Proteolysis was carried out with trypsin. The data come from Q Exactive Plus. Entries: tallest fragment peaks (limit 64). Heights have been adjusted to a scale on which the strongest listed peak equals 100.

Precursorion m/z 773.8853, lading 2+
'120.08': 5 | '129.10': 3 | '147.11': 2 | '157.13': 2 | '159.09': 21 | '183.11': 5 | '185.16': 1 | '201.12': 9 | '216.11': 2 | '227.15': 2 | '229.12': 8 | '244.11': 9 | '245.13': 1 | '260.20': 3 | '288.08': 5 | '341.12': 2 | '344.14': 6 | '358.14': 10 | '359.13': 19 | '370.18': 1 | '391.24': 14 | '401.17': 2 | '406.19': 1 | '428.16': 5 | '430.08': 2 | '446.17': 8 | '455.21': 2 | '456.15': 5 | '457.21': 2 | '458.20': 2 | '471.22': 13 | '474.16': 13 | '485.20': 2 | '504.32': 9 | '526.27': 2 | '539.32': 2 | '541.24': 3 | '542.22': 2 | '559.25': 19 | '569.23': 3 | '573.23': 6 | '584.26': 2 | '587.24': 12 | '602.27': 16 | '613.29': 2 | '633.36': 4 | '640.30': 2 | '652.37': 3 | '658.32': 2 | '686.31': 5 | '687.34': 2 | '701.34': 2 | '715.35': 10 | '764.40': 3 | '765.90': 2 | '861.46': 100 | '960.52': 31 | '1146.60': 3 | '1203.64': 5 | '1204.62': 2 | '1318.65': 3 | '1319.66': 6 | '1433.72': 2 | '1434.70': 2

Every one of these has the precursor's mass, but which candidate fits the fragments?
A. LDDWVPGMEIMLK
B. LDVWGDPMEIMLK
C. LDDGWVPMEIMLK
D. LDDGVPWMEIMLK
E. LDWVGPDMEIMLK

Choose C, LDDGWVPMEIMLK. The b and y ion matches total 10 for A, 10 for B, 15 for C, 12 for D and 8 for E.

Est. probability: 0.99
Peaks accounted for: y1-H2O at 129.10, y1 at 147.11, imm W at 159.09, a2 at 201.12, int GW-CO at 216.11, b2 at 229.12, int GW at 244.11, int IM at 245.13, y2 at 260.20, int DDG at 288.08, b3 at 344.14, int PME at 358.14, int DGW at 359.13, y3 at 391.24, b4 at 401.17, int VPME at 457.21, int DGWV at 458.20, int PMEI at 471.22, int DDGW at 474.16, y4 at 504.32, a5 at 559.25, b5-H2O at 569.23, b5 at 587.24, int PMEIM at 602.27, y5 at 633.36, a6 at 658.32, b6 at 686.31, int PMEIML at 715.35, y6 at 764.40, y7 at 861.46, y8 at 960.52, y9 at 1146.60, y11 at 1318.65